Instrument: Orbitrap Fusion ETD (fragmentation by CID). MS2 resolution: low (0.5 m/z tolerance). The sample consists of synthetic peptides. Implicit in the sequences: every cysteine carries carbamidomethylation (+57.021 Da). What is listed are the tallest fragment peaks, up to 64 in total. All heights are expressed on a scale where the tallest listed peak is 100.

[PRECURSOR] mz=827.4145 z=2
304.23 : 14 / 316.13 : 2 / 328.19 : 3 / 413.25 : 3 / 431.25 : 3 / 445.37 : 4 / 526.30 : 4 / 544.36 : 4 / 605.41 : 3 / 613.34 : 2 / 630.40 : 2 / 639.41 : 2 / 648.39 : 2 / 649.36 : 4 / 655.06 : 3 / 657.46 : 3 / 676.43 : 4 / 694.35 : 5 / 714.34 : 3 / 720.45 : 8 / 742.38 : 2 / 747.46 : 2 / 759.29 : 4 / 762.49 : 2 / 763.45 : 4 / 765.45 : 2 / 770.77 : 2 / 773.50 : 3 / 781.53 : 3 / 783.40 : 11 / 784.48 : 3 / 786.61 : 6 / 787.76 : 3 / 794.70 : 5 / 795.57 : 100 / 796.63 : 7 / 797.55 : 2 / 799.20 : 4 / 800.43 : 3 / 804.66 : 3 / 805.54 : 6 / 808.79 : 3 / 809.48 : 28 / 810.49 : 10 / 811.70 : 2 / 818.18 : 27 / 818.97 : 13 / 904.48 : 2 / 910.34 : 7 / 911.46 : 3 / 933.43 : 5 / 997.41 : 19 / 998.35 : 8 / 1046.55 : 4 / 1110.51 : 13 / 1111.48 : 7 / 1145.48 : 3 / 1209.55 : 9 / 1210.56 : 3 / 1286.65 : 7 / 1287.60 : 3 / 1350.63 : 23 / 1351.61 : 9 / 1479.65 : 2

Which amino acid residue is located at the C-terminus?
R = arginine.

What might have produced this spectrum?
LTMVVLSSEKM(+15.99)DER (confidence 99%)

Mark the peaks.
* 818.18 = parent-H2O(2+)
* 1350.63 = b12
* 997.41 = y8
* 304.23 = y2
* 1110.51 = y9
* 1209.55 = y10
* 1351.61 = b12 M+1
* 720.45 = y12(2+)
* 998.35 = y8 M+1
* 910.34 = y7
* 1111.48 = y9 M+1
* 694.35 = y5
* 544.36 = b5
* 526.30 = b5-H2O
* 445.37 = b4
* 1210.56 = y10 M+1
* 605.41 = y10(2+)
* 328.19 = b3-H2O
* 657.46 = b6
* 911.46 = y7 M+1
* 639.41 = b6-H2O
* 1479.65 = b13

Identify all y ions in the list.
y2, y5, y7, y8, y9, y10 and y12.